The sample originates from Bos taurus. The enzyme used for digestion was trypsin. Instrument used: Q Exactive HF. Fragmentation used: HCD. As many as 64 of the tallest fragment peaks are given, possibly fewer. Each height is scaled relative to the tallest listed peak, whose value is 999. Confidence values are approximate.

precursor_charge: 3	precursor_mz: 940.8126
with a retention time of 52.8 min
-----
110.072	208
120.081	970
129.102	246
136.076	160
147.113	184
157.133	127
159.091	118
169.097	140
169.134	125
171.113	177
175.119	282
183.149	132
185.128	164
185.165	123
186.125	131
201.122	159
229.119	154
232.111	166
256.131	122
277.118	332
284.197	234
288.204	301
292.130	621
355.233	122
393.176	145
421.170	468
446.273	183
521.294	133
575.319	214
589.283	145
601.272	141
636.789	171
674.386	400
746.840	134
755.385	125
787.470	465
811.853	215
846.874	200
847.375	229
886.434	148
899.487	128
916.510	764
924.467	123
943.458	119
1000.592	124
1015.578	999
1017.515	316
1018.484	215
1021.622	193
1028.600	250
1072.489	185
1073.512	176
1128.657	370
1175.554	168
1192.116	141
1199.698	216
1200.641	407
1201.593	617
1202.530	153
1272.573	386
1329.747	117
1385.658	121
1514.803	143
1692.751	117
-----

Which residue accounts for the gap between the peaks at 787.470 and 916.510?
With a residue mass of 129.043, glutamate (E) matches the gap of 129.040.

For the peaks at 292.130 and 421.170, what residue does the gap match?
The spacing of 129.040 matches glutamate (E), whose residue mass is 129.043.

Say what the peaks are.
147.113 -> y(1) | 446.273 -> y(4) | 575.319 -> y(5) | 674.386 -> y(6) | 787.470 -> y(7) | 916.510 -> y(8) | 1015.578 -> y(9) | 1128.657 -> y(10) | 1199.698 -> y(11) | 1514.803 -> y(14) | 1200.641 -> y(22)²⁺ | 292.130 -> b(3) | 421.170 -> b(4) | 1175.554 -> b(11) | 746.840 -> b(14)²⁺ | 1692.751 -> b(16) | 846.874 -> b(16)²⁺ | 129.102 -> y(1)-H2O | 899.487 -> y(8)-NH3 | 943.458 -> y(17)-H2O²⁺ | 1192.116 -> y(22)-NH3²⁺ | 393.176 -> a(4) | 157.133 -> int. AI-CO | 169.097 -> int. PA | 185.128 -> int. AI | 186.125 -> int. GK | 201.122 -> int. SL | 229.119 -> int. VE | 256.131 -> int. PAS | 277.118 -> int. FE | 284.197 -> int. AIV | 120.081 -> Imm-F | 847.375 -> b(16)²⁺ isotope

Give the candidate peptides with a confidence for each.
SGFEPASLKEEMGEEAIVELVENGKK
Confidence: highly likely
Could also be: none in contention

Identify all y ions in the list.
y1, y4, y5, y6, y7, y8, y9, y10, y11, y14 and y22.

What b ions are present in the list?
b3, b4, b11, b14 and b16.

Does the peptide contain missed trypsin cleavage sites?
2 in total, after K9 and K25.

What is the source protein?
Myosin-9 (MYH9, F1MQ37), residues 39 to 64.